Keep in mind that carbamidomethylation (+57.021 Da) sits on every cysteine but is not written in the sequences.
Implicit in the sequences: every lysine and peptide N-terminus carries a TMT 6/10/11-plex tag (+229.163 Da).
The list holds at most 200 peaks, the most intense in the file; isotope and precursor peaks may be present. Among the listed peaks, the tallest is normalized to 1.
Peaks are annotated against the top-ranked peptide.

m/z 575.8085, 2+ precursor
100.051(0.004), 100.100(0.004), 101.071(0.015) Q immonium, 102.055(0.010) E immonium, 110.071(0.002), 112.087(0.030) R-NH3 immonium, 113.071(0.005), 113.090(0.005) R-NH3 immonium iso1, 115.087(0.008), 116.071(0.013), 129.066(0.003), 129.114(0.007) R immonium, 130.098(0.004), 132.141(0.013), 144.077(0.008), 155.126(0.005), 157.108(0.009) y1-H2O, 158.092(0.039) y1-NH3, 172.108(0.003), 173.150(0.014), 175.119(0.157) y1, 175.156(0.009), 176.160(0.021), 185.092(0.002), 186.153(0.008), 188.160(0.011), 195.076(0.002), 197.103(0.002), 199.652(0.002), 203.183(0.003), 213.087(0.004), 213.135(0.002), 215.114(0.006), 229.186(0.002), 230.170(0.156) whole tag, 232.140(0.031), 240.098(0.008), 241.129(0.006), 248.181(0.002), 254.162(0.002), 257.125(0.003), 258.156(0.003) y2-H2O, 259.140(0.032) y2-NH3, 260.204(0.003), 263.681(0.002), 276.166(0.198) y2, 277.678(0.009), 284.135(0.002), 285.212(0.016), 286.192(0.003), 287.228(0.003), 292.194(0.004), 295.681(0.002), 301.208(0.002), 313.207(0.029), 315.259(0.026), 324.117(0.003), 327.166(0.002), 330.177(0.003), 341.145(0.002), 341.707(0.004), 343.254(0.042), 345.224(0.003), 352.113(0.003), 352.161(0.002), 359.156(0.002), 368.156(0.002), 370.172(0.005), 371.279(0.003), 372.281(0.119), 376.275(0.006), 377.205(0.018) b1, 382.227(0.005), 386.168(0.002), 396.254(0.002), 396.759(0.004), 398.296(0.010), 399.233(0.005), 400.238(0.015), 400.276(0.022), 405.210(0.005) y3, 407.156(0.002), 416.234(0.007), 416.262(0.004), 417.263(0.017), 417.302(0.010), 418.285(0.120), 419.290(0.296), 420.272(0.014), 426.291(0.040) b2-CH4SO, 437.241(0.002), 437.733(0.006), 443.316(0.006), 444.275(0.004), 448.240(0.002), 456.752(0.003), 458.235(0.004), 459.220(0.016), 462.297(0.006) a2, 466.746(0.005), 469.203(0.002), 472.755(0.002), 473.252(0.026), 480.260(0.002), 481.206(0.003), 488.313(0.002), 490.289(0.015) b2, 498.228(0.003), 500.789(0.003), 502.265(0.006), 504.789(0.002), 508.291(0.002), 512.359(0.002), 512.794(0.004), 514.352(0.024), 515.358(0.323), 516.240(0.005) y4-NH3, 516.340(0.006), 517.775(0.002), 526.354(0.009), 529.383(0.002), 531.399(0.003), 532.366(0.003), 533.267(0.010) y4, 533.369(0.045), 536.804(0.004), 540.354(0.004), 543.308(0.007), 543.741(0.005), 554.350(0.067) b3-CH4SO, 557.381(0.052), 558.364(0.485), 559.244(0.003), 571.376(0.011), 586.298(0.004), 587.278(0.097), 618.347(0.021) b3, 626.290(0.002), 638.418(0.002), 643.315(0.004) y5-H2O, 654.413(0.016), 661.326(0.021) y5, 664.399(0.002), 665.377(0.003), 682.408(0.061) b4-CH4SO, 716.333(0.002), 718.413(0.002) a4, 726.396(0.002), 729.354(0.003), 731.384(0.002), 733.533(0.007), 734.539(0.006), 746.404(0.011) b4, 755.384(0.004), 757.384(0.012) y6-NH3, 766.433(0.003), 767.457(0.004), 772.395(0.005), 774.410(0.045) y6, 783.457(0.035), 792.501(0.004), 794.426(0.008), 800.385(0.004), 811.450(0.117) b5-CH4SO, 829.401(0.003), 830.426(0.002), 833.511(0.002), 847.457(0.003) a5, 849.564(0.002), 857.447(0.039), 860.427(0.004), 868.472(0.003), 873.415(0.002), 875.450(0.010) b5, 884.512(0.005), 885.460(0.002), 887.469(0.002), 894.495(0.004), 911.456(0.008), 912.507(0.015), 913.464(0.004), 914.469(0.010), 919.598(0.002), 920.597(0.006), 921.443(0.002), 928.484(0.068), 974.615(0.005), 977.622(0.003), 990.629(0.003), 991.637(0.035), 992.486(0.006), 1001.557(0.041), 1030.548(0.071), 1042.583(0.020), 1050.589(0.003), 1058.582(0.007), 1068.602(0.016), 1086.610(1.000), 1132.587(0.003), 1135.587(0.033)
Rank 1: M[Oxidation]IQQETR - high
Mods: oxidation on M1
Chemical formula: C44[13C]4H84N13[15N]O16S
Matched intensity: 23%
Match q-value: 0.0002
Source protein: Large ribosomal subunit protein uL14 (rplN, Q99S31)
Protein's organism: Staphylococcus aureus
Measured neutral mass: 1149.602 Da
Stretches of unproven order: none

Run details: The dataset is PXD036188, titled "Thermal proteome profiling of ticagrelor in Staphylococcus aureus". Species of origin: Staphylococcus aureus. Sample details: tmt mix: ticagrelor doses and temperatures (2D thermal proteome profiling). The protease here was trypsin. Data were collected on Q Exactive.